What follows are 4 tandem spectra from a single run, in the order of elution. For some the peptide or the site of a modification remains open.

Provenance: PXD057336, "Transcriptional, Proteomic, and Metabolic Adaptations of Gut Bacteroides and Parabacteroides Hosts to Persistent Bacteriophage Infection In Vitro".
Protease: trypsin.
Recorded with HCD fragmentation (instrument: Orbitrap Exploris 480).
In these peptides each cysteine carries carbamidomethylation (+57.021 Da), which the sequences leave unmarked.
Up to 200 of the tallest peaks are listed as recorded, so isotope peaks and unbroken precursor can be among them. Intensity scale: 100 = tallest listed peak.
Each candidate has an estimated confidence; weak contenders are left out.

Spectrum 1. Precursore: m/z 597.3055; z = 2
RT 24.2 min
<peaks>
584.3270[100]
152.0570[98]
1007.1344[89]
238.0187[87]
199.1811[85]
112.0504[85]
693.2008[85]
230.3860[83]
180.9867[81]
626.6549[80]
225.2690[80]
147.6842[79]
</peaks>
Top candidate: EELLVSDNFK (prob. 0.60) / something else (prob. 0.40)
Fragment matches:
* 584.3270 = b5

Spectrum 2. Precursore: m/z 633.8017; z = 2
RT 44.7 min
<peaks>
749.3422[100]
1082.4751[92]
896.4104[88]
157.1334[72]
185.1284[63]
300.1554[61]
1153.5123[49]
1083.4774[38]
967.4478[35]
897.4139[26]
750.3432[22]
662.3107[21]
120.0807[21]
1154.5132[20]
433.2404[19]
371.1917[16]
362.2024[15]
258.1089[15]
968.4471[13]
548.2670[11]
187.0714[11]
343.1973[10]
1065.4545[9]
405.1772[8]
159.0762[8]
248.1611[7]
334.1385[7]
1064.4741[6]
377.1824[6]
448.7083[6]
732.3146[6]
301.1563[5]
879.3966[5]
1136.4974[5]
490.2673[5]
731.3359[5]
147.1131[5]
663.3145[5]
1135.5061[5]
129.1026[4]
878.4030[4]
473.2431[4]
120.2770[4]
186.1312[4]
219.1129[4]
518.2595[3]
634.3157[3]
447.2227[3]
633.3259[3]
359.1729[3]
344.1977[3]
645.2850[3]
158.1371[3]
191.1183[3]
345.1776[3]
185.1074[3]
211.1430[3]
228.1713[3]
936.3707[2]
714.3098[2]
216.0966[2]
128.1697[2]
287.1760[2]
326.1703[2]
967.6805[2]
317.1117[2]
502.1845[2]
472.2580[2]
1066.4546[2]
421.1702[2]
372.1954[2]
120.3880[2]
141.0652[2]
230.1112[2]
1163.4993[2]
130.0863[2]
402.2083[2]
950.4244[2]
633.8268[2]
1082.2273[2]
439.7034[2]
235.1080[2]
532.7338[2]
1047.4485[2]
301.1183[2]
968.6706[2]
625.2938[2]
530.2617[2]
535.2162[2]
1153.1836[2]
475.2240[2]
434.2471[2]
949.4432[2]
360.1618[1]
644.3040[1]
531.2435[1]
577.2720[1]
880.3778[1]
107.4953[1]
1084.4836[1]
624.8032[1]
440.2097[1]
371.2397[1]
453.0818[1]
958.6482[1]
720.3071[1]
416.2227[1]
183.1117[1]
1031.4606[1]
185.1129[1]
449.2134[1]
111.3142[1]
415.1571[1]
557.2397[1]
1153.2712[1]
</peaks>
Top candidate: IADAFSNDANTK (prob. 0.99)
Fragment matches:
* 749.3422 = y7
* 1082.4751 = y10
* 896.4104 = y8
* 157.1334 = a2
* 185.1284 = b2
* 300.1554 = b3
* 1153.5123 = y11
* 1083.4774 = y10 M+1
* 967.4478 = y9
* 897.4139 = y8 M+1
* 750.3432 = y7 M+1
* 662.3107 = y6
* 120.0807 = imm(F)
* 1154.5132 = y11 M+1
* 433.2404 = y4
* 371.1917 = b4
* 362.2024 = y3
* 258.1089 = int ADA
* 968.4471 = y9 M+1
* 548.2670 = y5
* 187.0714 = int AD
* 343.1973 = a4
* 1065.4545 = y10-NH3
* 405.1772 = int ADAF
* 159.0762 = int AD-CO
* 248.1611 = y2
* 334.1385 = int DAF
* 448.7083 = y8^2+
* 732.3146 = y7-NH3
* 301.1563 = b3 M+1
* 490.2673 = a5
* 731.3359 = y7-H2O
* 147.1131 = y1
* 663.3145 = y6 M+1
* 1135.5061 = y11-H2O
* 129.1026 = y1-H2O
* 878.4030 = y8-H2O
* 186.1312 = b2 M+1
* 219.1129 = int AF
* 518.2595 = b5
* 344.1977 = a4 M+1
* 645.2850 = y6-NH3
* 158.1371 = a2 M+1
* 191.1183 = int AF-CO
* 345.1776 = y3-NH3
* 216.0966 = int NT
* 317.1117 = int SND
* 1066.4546 = y10-NH3 M+1
* 421.1702 = int DAFS
* 372.1954 = b4 M+1
* 130.0863 = y1-NH3
* 950.4244 = y9-NH3
* 439.7034 = y8-H2O^2+
* 235.1080 = int FS
* 532.7338 = y10-H2O^2+
* 625.2938 = precursor-NH3^2+
* 530.2617 = y5-H2O
* 475.2240 = y9-H2O^2+
* 434.2471 = y4 M+1
* 949.4432 = y9-H2O
* 644.3040 = y6-H2O
* 531.2435 = y5-NH3
* 1084.4836 = y10 M+2
* 449.2134 = y8^2+ M+1
* 415.1571 = int NDAN

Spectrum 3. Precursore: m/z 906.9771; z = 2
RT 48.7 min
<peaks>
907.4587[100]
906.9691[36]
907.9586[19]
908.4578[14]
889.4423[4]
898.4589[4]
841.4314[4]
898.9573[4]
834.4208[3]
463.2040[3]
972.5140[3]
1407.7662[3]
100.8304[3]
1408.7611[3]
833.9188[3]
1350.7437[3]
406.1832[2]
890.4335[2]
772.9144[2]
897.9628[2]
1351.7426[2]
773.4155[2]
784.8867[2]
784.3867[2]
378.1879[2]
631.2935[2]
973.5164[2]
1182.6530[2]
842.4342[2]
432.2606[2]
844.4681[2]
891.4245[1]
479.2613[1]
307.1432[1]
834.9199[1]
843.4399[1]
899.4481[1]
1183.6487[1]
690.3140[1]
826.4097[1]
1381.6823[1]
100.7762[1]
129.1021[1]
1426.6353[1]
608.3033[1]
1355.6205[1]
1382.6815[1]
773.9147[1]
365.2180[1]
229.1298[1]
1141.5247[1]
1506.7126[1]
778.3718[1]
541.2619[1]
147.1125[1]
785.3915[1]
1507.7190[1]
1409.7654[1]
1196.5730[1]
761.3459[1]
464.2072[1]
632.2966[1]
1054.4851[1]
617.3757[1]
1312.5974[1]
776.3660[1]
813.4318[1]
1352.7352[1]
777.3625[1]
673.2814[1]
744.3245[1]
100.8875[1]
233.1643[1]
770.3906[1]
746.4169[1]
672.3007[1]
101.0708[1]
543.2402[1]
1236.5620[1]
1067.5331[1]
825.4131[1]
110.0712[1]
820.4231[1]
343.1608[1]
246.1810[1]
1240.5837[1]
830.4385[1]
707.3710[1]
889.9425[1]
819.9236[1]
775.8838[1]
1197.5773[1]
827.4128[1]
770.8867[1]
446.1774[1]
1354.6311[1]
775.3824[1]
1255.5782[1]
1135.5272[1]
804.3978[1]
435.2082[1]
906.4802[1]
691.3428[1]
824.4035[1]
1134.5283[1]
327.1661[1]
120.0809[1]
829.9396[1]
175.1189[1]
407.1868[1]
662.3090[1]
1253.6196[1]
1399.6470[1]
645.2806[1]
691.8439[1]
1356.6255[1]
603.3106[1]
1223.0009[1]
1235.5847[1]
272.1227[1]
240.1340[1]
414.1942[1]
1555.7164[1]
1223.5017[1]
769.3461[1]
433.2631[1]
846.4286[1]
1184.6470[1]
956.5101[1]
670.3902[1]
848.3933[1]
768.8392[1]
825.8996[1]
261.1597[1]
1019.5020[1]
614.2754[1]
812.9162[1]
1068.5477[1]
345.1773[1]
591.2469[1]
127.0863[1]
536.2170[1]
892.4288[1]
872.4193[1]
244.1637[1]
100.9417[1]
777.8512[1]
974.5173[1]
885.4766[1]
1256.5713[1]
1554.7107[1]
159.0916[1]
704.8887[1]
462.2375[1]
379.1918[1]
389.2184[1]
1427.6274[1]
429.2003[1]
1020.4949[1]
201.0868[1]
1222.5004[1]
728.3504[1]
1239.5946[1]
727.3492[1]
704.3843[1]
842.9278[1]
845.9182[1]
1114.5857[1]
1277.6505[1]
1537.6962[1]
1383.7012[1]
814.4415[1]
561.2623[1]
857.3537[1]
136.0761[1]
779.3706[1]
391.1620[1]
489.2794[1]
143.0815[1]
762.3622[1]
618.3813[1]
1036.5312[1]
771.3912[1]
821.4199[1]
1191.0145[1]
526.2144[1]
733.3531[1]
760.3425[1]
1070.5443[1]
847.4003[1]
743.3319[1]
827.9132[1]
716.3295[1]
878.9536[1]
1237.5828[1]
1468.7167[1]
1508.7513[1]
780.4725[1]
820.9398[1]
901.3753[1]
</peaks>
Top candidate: GPNHGPAPIPEEGKWVK (prob. 0.99)
Fragment matches:
* 906.9691 = precursor^2+
* 898.4589 = precursor-NH3^2+
* 841.4314 = b9
* 898.9573 = precursor-NH3^2+ M+1
* 834.4208 = b16^2+ M+1
* 463.2040 = b5
* 972.5140 = y8
* 1407.7662 = y13
* 1408.7611 = y13 M+1
* 833.9188 = b16^2+
* 1350.7437 = y12
* 406.1832 = b4
* 772.9144 = y14^2+
* 897.9628 = precursor-H2O^2+
* 1351.7426 = y12 M+1
* 773.4155 = y14^2+ M+1
* 784.8867 = b15^2+ M+1
* 784.3867 = b15^2+
* 378.1879 = a4
* 631.2935 = b7
* 973.5164 = y8 M+1
* 1182.6530 = y10
* 842.4342 = b9 M+1
* 432.2606 = y3
* 834.9199 = b16^2+ M+2
* 843.4399 = b9 M+2
* 1183.6487 = y10 M+1
* 1381.6823 = b14
* 129.1021 = y1-H2O
* 1382.6815 = b14 M+1
* 773.9147 = y14^2+ M+2
* 541.2619 = int PEEGK
* 147.1125 = y1
* 785.3915 = b15^2+ M+2
* 1409.7654 = y13 M+2
* 1196.5730 = b12
* 464.2072 = b5 M+1
* 632.2966 = b7 M+1
* 617.3757 = y5
* 813.4318 = a9
* 1352.7352 = y12 M+2
* 746.4169 = y6
* 1236.5620 = b13-NH3
* 1067.5331 = b11
* 825.4131 = b16-NH3^2+
* 110.0712 = imm(H)
* 246.1810 = y2
* 830.4385 = y15^2+ M+1
* 775.8838 = b15-H2O^2+ M+1
* 1197.5773 = b12 M+1
* 446.1774 = b5-NH3
* 775.3824 = b15-H2O^2+
* 435.2082 = a5
* 691.3428 = b14^2+
* 824.4035 = b9-NH3
* 829.9396 = y15^2+
* 407.1868 = b4 M+1
* 691.8439 = b14^2+ M+1
* 1235.5847 = b13-H2O
* 433.2631 = y3 M+1
* 1184.6470 = y10 M+2
* 127.0863 = a2
* 974.5173 = y8 M+2
* 159.0916 = imm(W)
* 704.8887 = y13^2+ M+1
* 379.1918 = a4 M+1
* 728.3504 = b8
* 704.3843 = y13^2+
* 814.4415 = a9 M+1
* 618.3813 = y5 M+1

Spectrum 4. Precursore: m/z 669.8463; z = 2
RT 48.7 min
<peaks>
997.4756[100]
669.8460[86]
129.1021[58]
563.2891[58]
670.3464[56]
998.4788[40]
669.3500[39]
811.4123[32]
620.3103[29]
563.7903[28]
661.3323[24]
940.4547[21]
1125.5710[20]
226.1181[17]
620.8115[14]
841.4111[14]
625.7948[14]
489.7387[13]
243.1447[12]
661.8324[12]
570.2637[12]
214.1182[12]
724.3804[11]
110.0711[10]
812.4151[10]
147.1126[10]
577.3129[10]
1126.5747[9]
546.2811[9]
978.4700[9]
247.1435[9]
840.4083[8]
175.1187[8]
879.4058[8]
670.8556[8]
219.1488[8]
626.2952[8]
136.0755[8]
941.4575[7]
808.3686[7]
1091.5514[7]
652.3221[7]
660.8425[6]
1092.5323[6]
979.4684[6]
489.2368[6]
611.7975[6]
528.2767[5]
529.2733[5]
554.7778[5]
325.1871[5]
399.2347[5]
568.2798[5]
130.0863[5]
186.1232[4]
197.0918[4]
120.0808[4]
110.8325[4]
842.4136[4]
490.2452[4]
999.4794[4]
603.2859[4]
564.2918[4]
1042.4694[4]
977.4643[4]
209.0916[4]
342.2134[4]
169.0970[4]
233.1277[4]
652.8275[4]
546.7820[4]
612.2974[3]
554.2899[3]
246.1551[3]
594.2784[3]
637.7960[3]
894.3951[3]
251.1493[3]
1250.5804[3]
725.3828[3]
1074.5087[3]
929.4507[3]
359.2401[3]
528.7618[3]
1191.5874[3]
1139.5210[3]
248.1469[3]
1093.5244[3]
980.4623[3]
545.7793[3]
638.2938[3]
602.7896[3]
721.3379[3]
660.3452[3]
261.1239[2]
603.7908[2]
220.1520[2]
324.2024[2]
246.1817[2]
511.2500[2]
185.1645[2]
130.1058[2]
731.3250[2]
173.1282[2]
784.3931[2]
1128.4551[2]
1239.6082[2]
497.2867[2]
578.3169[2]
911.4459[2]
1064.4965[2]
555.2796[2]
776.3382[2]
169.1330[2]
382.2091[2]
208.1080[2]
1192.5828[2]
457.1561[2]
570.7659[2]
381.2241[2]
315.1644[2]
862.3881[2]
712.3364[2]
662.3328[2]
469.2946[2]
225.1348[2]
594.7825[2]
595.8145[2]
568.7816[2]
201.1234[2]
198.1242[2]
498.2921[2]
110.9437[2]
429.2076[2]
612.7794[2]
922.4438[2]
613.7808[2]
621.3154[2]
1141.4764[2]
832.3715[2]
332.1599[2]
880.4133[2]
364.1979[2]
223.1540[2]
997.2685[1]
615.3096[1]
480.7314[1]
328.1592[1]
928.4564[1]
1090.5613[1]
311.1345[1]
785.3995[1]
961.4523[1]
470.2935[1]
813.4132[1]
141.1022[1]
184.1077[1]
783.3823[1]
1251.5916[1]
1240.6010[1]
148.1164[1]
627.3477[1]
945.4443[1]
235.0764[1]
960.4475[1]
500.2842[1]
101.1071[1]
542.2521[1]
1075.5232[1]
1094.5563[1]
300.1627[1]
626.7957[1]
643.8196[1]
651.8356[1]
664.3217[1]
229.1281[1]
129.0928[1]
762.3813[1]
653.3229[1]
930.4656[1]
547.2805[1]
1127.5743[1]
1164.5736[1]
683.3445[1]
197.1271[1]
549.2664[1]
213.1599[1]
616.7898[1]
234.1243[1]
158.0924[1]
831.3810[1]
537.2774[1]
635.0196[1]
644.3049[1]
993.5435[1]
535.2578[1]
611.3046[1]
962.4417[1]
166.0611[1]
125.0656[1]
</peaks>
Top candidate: VNKGESFSMLAR (prob. 0.99)
Fragment matches:
* 997.4756 = y9
* 669.8460 = precursor^2+
* 563.2891 = y10^2+
* 670.3464 = precursor^2+ M+1
* 998.4788 = y9 M+1
* 811.4123 = y7
* 620.3103 = y11^2+
* 563.7903 = y10^2+ M+1
* 661.3323 = precursor-NH3^2+
* 940.4547 = y8
* 1125.5710 = y10
* 620.8115 = y11^2+ M+1
* 243.1447 = int NK
* 661.8324 = precursor-NH3^2+ M+1
* 214.1182 = b2
* 724.3804 = y6
* 812.4151 = y7 M+1
* 577.3129 = y5
* 1126.5747 = y10 M+1
* 175.1187 = y1
* 941.4575 = y8 M+1
* 660.8425 = precursor-H2O^2+
* 611.7975 = y11-NH3^2+
* 528.2767 = b5
* 554.7778 = y10-NH3^2+
* 325.1871 = b3-NH3
* 399.2347 = b4
* 186.1232 = a2
* 197.0918 = b2-NH3
* 120.0808 = imm(F)
* 999.4794 = y9 M+2
* 564.2918 = y10^2+ M+2
* 342.2134 = b3
* 612.2974 = y11-NH3^2+ M+1
* 246.1551 = y2
* 725.3828 = y6 M+1
* 359.2401 = y3
* 324.2024 = b3-H2O
* 511.2500 = b5-NH3
* 1239.6082 = y11
* 578.3169 = y5 M+1
* 555.2796 = y10-NH3^2+ M+1
* 382.2091 = b4-NH3
* 381.2241 = b4-H2O
* 315.1644 = int KGE
* 662.3328 = precursor-NH3^2+ M+2
* 429.2076 = int NKGE
* 922.4438 = y8-H2O
* 621.3154 = y11^2+ M+2
* 615.3096 = b6
* 813.4132 = y7 M+2
* 1240.6010 = y11 M+1
* 500.2842 = a5
* 101.1071 = imm(K)
* 229.1281 = y2-NH3
* 762.3813 = b7
* 1127.5743 = y10 M+2
* 1164.5736 = b11
* 158.0924 = y1-NH3
* 611.3046 = y11-H2O^2+
* 962.4417 = b9-H2O
Likely interfering peptide: FVLHGTEGSYVK/2 at m/z 668.85, with y1 147.1126, y2 246.1817, b2 247.1435, b4 497.2867, y7 783.3823, b7 784.3931, y8 840.4083, b9 928.4564, y9 977.4643